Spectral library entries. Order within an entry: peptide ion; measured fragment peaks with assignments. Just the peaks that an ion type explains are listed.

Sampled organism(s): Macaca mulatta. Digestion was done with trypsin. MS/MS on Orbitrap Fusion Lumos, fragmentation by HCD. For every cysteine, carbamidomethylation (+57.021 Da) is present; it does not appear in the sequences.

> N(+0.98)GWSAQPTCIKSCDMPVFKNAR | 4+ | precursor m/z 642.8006
159.078 6 SA internal
159.092 100 imm(W)
169.134 5 PV-CO internal
175.119 5 y1
197.129 3 PV internal
199.108 3 PT internal
200.103 9 AQ internal
244.109 5 GW internal
274.119 4 WS internal
287.136 4 SAQ internal
331.142 4 a3
341.127 11 b3-H2O
359.137 20 b3
360.197 4 y3
416.247 25 y7^2
446.169 5 b4
472.224 6 PTCI internal
481.766 19 y8^2
488.293 6 y4
499.196 6 b5-H2O
609.625 4 y15^3
635.363 24 y5
662.815 8 y11^2
708.356 3 y18^3
726.860 9 y12^2
734.424 10 y6
737.358 9 y19^3
799.391 4 y20^3
831.483 39 y7
863.413 7 y14^2
913.940 7 y15^2
914.445 10 y15^2 13C
953.958 3 y16-NH3^2
962.463 74 y16^2
1017.980 6 y17-NH3^2
1077.539 4 y9
1324.617 9 y11
1452.704 4 y12
How sure: probable, 95%

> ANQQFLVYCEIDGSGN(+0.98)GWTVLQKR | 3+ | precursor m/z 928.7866
175.119 24 y1
186.089 22 b2
290.080 26 CE internal
297.123 19 b3-NH3
314.146 27 b3
425.182 27 b4-NH3
431.275 24 y3
453.144 27 YCE internal
544.357 32 y4
744.480 41 y6
910.935 35 y16^2
987.573 100 y8
992.467 62 y17^2
1102.598 23 y9
1159.623 48 y10
1172.080 27 y20^2
1172.588 47 y20^2 13C
1246.644 25 y11
1303.677 77 y12
1418.707 63 y13
How sure: confident, 99%

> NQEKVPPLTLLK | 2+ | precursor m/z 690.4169
129.102 21 y1-H2O
130.087 3 y1-NH3
147.113 8 y1
226.083 10 b2-NH3
240.134 9 EK-H2O internal
243.109 23 b2
258.146 3 EK internal
260.197 10 y2
355.126 7 b3-NH3
357.212 2 EKV internal
372.153 19 b3
373.282 4 y3
474.331 4 y4
483.223 8 b4-NH3
495.273 5 b9-H2O^2
500.249 8 b4
504.285 3 b9^2
522.328 5 PPLTL internal
551.818 3 b10-H2O^2
571.321 3 a5
581.307 6 b5-H2O
582.292 8 b5-NH3
599.317 33 b5
624.391 2 y11-H2O^2
624.887 3 y11-NH3^2
635.413 7 PPLTLL internal
681.909 10 prec-NH3^2
684.466 5 y6
763.511 4 y7-H2O
781.520 100 y7
880.588 23 y8
989.542 5 b9-H2O
990.526 3 b9-NH3
1007.558 9 b9
1008.684 15 y9
1120.644 8 b10
1137.727 18 y10
1233.725 3 b11
How sure: confident, 99%